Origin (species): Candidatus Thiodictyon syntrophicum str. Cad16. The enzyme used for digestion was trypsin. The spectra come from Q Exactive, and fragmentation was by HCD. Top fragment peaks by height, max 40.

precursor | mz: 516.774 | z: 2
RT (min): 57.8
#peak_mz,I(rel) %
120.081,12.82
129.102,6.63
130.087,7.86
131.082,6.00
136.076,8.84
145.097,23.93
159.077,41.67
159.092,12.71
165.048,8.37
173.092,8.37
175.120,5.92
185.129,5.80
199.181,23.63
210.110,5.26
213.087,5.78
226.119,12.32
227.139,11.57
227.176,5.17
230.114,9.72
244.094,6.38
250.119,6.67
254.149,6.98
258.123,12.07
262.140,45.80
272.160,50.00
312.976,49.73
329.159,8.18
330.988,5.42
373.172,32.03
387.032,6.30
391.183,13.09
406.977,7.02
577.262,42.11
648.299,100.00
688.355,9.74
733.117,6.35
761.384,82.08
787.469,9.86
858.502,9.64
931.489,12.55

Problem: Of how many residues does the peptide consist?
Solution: Peptide length = 9 residues.

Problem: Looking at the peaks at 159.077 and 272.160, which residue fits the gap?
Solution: The match is leucine or isoleucine (L/I): gap 113.083, residue mass 113.084.

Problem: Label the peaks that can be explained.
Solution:
- y2, 262.140
- y3, 391.183
- y4, 577.262
- y5, 648.299
- y6, 761.384
- y8, 931.489
- b2, 159.077
- b3, 272.160
- y1-H2O, 129.102
- y1-NH3, 130.087
- y3-H2O, 373.172
- b3-H2O, 254.149
- a2, 131.082
- internal LA, 185.129
- internal LL-CO, 199.181
- internal LL, 227.176
- internal AW, 258.123
- Imm-W, 159.092

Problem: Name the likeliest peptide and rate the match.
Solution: TGLLAWEDK
Est. probability: 99%

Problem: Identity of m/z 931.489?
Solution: The peak at m/z 931.489 is assigned to y8, which represents the last 8 residues (GLLAWEDK), charge 1+.